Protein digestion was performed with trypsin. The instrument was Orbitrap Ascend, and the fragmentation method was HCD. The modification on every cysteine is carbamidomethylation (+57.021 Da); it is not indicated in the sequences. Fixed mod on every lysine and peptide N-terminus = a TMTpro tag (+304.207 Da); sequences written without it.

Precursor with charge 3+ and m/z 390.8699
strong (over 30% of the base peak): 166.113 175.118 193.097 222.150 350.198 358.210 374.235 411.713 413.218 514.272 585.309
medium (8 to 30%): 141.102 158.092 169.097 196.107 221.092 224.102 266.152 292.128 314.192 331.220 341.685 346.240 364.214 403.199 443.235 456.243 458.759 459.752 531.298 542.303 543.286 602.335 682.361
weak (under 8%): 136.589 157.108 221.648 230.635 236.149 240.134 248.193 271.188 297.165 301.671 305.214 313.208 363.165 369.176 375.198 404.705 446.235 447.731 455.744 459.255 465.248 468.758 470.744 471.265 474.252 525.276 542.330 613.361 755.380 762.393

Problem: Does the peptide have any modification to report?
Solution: Yes, report phosphorylation on S1.

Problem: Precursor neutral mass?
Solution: The neutral mass is 1169.588 Da, from (m/z − 1.00728) × 3.

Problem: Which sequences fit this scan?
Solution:
* S(+79.97)PAAERR (99%)

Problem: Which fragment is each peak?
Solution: 141.10 = int(PA-28); 157.11 = y1-18; 158.09 = y1-17; 166.11 = y2(2+); 169.10 = int(PA); 175.12 = y1; 230.64 = y3(2+); 240.13 = int(PAA); 266.15 = y4(2+); 301.67 = y5(2+); 305.21 = tag ion; 313.21 = y2-18; 314.19 = y2-17; 331.22 = y2; 341.69 = y6-17(2+); 350.20 = y6(2+); 358.21 = precursor-98(3+); 369.18 = int(PAAE); 443.24 = y3-17; 514.27 = y4-17; 525.28 = int(PAAER); 531.30 = y4; 542.33 = b3-98; 585.31 = y5-17; 602.34 = y5; 613.36 = b4-98; 682.36 = y6-17

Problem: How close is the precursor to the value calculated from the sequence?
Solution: Calculation gives m/z 390.8699, hence an error of 0.0 ppm.